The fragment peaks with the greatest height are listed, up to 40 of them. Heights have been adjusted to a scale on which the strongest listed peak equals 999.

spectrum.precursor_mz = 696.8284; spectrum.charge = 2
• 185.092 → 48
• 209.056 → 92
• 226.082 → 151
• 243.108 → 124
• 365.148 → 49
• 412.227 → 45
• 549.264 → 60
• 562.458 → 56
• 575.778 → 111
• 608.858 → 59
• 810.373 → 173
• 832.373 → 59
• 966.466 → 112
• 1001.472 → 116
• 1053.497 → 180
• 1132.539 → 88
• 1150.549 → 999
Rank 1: NQPSGVNFTSGER
Certainty: fairly confident, 90%
Other candidates: -
Modified residues: none | Chemical formula: C57H89N19O22 | Precursor mass error: -0.5 ppm | Matched intensity: 81% | Bonds covered: 5 of 12 | From protein: Organic solvent tolerance-like N-terminal domain-containing protein (CT2096, Q8KAR0) | Taxon: Chlorobaculum tepidum | Residues the ladder does not order: N1-Q2, G5-V6, N7-F8, T9-R13
What each peak is:
- int PS, 185.092
- b2-NH3, 226.082
- b2, 243.108
- y5, 549.264
- y11^2+, 575.778
- y7, 810.373
- y9, 966.466
- y10, 1053.497
- y11-H2O, 1132.539
- y11, 1150.549

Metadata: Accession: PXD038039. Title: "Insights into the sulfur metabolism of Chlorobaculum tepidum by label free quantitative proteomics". The sample is from Chlorobaculum tepidum TLS. Protease for the digest: trypsin. Fragmentation technique: HCD.